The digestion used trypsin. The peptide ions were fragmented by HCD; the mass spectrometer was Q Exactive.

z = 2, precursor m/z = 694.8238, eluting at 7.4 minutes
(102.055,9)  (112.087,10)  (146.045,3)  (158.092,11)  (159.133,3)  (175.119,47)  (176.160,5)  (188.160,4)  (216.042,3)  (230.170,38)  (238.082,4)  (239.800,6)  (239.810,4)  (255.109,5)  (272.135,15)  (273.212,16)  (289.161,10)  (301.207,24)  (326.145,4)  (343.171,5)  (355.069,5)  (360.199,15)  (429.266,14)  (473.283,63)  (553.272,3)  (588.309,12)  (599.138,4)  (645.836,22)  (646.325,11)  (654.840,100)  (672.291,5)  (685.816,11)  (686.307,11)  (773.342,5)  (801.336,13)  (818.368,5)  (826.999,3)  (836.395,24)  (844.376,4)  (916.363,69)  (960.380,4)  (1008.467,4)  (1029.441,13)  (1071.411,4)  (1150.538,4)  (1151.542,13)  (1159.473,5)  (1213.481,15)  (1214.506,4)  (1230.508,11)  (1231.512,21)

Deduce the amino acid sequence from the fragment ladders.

Precursor record: m/z 694.8238 | charge 2+ | neutral mass 1387.633 Da.

From a start of water plus a proton (19.018), the y ions read from the C-terminal end:
y1 175.119: +156.101 = R
y2 289.161: +114.042 = N
y3 360.199: +71.038 = A
y4 473.283: +113.084 = L/I
y5 588.309: +115.026 = D
y(n) 960.380: +372.071 = an unassigned stretch
What remains between the final y ion and the whole peptide (MH+)? 428.26 = possibly A + Q, after taking off the terminal +229.16

The b-ion series, read from the N-terminus, with a start of 1.007 (one proton):
b1 301.207: +300.200 = A with the terminal +229.16
b2 429.266: +128.059 = Q
b3 672.291: +243.025 = Y(+79.97)
b4 801.336: +129.045 = E
b5 916.363: +115.027 = D
b6 1029.441: +113.078 = L/I
What is left from the last b ion to MH+ less water: 341.19 = an unassigned stretch

The matched sequence, (tmt)-AQY(ph)EDIANR, has a theoretical mass of 1387.634 Da. The masses do not tell L from I, so that choice is not read from the ladders.

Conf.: 0.99
What each peak is:
916.363	b5
473.283	y4
175.119	y1
230.170	whole tag
301.207	b1
645.836	precursor-H3PO4 2+
273.212	a1
272.135	y2-NH3
360.199	y3
429.266	b2
1029.441	b6
801.336	b4
588.309	y5
685.816	precursor-H2O 2+
686.307	precursor-NH3 2+
158.092	y1-NH3
289.161	y2
112.087	imm R-NH3
102.055	imm E
672.291	b3
773.342	a4
343.171	y3-NH3
960.380	y7
1071.411	y8-NH3
216.042	imm Y(ph)